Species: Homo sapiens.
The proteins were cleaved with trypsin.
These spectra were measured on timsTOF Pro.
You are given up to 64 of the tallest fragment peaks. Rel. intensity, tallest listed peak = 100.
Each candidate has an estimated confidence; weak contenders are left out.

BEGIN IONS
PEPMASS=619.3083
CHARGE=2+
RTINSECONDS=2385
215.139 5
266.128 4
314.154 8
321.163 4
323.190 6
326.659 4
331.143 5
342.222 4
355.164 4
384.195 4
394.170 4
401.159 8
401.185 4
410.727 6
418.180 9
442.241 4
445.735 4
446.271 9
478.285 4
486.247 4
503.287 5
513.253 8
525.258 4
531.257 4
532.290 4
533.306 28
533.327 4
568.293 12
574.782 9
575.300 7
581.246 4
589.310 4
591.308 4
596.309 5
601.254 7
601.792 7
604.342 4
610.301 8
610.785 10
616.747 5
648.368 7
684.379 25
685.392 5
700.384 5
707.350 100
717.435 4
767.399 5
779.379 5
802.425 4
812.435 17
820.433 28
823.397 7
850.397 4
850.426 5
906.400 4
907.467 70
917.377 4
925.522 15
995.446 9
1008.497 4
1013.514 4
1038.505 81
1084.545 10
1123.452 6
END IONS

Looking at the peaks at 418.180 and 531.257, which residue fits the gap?
Measured gap 113.077 versus residue mass 113.084: a match to leucine or isoleucine (L/I).

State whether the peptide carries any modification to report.
Yes, the peptide bears propionamide on C6.

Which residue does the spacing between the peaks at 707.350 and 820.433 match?
The residue mass of leucine or isoleucine (L/I) is 113.084, which matches the gap of 113.083.

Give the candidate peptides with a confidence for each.
AQMSIC[+71.0371]SSLAR
Estimated probability: 99%

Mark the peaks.
y6 = 707.350, y9 = 1038.505, y8 = 907.467, y5 = 533.306, y7 = 820.433, prec-NH3^2 = 610.785, y4 = 446.271, b4 = 418.180, y10-H2O^2 = 574.782, b5-H2O = 513.253, prec-H2O^2 = 610.301, y7^2 = 410.727, b3 = 331.143, b5 = 531.257, y7-H2O = 802.425

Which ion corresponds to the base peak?
At m/z 707.350 the ion is y6, which denotes the last 6 residues (CSSLAR), charge 1+.

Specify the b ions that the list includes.
b3, b4 and b5.

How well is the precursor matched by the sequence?
theoretical_mz=619.3050; error=+5.3 ppm.